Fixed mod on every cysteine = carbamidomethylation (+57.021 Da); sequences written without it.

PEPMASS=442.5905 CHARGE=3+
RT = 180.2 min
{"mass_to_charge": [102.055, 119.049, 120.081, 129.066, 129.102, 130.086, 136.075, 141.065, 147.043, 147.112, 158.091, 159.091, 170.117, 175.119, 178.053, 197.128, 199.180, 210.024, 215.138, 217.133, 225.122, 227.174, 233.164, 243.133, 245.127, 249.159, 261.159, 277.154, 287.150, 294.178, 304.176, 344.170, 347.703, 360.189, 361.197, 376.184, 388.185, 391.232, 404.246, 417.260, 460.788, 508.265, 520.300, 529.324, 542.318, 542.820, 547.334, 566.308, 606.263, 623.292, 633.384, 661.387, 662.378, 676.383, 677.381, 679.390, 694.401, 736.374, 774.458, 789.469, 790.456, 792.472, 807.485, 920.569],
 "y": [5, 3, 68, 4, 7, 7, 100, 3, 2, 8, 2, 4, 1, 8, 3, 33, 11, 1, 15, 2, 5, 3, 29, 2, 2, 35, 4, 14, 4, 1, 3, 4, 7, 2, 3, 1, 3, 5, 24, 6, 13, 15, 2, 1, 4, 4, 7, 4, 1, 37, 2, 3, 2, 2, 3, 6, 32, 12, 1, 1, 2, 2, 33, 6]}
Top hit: ELYLLFRPFK - 99%
Molecular formula: C67H100N14O14; Explained intensity: 68%; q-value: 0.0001
Fragment ions:
a1: 102.055
Imm-F: 120.081
y1-H2O: 129.102
y1-NH3: 130.086
Imm-Y: 136.075
y1: 147.112
internal-LL-CO: 199.180
a2: 215.138
internal-PF-CO: 217.133
b2-H2O: 225.122
internal-LL: 227.174
internal-LF-CO: 233.164
b2: 243.133
internal-PF: 245.127
internal-LF: 261.159
y2-NH3: 277.154
y2: 294.178
internal-FR: 304.176
y5++: 347.703
b3-H2O: 388.185
y3: 391.232
y6++: 404.246
internal-LFR: 417.260
y7++: 460.788
y4-H2O: 529.324
y8++: 542.318
y8++ M+1: 542.820
y4: 547.334
y5-NH3: 677.381
y5: 694.401
y6-NH3: 790.456
y6: 807.485
y7: 920.569

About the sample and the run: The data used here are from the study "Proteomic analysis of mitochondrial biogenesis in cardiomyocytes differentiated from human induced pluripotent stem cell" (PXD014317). The study covers Homo sapiens and Mus musculus. Conditions of this sample: material: heart; time: neonatal (postnatal day 1); extract: mitochondria-enriched protein extract. Cleaved with trypsin. MS/MS acquired on Q Exactive.